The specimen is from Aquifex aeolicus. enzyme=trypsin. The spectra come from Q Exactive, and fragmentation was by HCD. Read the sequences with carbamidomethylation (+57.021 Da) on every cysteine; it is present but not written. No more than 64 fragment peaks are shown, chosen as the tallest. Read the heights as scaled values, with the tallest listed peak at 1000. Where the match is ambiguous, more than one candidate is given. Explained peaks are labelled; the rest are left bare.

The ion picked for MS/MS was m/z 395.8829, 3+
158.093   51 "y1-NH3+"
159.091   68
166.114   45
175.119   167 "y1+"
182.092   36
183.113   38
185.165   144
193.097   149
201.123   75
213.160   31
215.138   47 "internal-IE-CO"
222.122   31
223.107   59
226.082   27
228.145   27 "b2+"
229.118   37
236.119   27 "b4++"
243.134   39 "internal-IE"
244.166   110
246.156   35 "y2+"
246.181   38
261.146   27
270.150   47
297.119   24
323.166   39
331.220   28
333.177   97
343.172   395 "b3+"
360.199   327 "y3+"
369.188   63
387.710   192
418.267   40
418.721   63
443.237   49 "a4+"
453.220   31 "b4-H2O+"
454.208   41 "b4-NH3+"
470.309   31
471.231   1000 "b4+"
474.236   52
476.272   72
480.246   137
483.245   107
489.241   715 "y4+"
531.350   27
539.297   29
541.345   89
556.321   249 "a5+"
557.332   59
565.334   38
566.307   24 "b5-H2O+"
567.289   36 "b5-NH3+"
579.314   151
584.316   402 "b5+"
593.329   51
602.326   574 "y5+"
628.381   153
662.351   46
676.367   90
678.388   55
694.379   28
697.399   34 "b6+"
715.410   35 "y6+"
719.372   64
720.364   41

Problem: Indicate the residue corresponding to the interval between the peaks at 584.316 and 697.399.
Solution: Measured gap 113.083 versus residue mass 113.084: a match to leucine or isoleucine (L/I).

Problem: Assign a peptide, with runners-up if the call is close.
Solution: RADQIIENAR (prob. 99%)

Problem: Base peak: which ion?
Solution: At m/z 471.231 the ion is b4+, which denotes the first 4 residues (RADQ), charge 1+.

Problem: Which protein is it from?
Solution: ATP synthase subunit b (atpF, O67525), residues 75 to 84.